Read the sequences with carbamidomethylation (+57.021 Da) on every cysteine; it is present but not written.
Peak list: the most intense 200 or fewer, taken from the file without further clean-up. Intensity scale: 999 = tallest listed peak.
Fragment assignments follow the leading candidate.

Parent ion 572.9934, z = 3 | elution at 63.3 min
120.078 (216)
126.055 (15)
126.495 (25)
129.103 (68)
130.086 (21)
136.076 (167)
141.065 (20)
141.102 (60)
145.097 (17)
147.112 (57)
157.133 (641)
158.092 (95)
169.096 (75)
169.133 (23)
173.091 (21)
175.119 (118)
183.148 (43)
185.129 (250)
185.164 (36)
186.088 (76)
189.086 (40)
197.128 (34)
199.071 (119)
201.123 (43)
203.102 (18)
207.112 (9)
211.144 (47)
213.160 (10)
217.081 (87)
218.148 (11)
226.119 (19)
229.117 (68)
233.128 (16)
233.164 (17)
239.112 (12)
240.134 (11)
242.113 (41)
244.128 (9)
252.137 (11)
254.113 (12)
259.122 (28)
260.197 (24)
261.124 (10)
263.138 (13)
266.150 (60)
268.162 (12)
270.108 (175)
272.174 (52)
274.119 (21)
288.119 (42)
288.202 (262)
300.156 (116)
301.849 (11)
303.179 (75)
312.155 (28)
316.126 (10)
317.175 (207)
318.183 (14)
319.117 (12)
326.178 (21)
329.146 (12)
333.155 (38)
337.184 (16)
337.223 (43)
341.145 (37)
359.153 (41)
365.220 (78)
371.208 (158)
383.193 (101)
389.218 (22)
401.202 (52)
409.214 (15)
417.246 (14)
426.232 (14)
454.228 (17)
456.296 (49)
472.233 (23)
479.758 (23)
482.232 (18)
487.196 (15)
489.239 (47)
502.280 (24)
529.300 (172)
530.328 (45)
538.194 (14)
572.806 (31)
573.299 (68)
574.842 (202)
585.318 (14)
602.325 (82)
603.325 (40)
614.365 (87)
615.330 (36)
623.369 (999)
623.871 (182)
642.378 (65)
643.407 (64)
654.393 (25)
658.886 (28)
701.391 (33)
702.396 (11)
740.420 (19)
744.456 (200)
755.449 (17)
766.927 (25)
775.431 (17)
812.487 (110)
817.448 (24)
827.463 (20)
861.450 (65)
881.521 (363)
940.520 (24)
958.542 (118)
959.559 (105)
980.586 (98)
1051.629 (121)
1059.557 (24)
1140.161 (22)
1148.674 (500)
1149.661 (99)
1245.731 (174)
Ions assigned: 175.119 [y1 +R]; 288.202 [y2 +I]; 417.246 [y3 +E]; 530.328 [y4 +L]; 643.407 [y5 +L]; 744.456 [y6 +T]; 881.521 [y7 +H]; 980.586 [y8 +V]; 1051.629 [y9 +A]; 1148.674 [y10 +P]; 574.842 [y10++]; 1245.731 [y11 +P]; 623.369 [y11++]; 658.886 [y12++ +A]; 766.927 [y14++ +DT]; 185.129 [b2 +AL]; 300.156 [b3 +D]; 401.202 [b4 +T]; 472.233 [b5 +A]; 158.092 [y1-NH3]; 614.365 [y11-H2O++]; 383.193 [b4-H2O]; 454.228 [b5-H2O]; 585.318 [b12-H2O++]; 157.133 [a2]; 141.102 [internal-AP-CO]; 145.097 [internal-TA-CO]; 169.096 [internal-AP]; 173.091 [internal-TA]; 189.086 [internal-DT-CO]; 199.071 [internal-DT-H2O]; 201.123 [internal-LD-CO]; 217.081 [internal-DT]; 229.117 [internal-LD]; 239.112 [internal-HT]; 266.150 [internal-APP]; 270.108 [internal-DTA-H2O]; 288.119 [internal-DTA]; 337.184 [internal-APPA]; 365.220 [internal-PPAV]; 502.280 [internal-PPAVH]; 603.325 [internal-PPAVHT]; 623.871 [y11++ M+1]
Top candidate: ALDTAPPAVHTLLEIR
ID confidence: 0.99
Chemical formula: C77H129N21O23 | Calculated mass: 1715.9570 Da | Error: +0.8 ppm | Share of listed intensity explained: 64% | Backbone bonds with an ion: 14 of 15 | Protein: L-lactate dehydrogenase (cytochrome) (SMACR_00310, A0A8S9A964) | Residues: 394-409 | Species: Sordaria macrospora | Observed mass: 1715.958 Da | Order taken from the database: A1-L2
Likely also present: NAFGLLPGDLK, 2+, precursor 572.82. Ions: 147.112 [y1]; 186.088 [b2]; 260.197 [y2]; 333.155 [b3]; 529.300 [y5]; 642.378 [y6]; 812.487 [y8]; 959.559 [y9]

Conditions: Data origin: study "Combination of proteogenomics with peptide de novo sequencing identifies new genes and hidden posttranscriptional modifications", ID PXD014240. The material is from Sordaria macrospora. Sample conditions: strain: R19027 (wild type); genotype: wild type; genome: PRJNA391581; material: mycelium; time: 7 days; medium: BMM liquid medium; method: trypsin digestion, pH 8. The sample was digested using trypsin.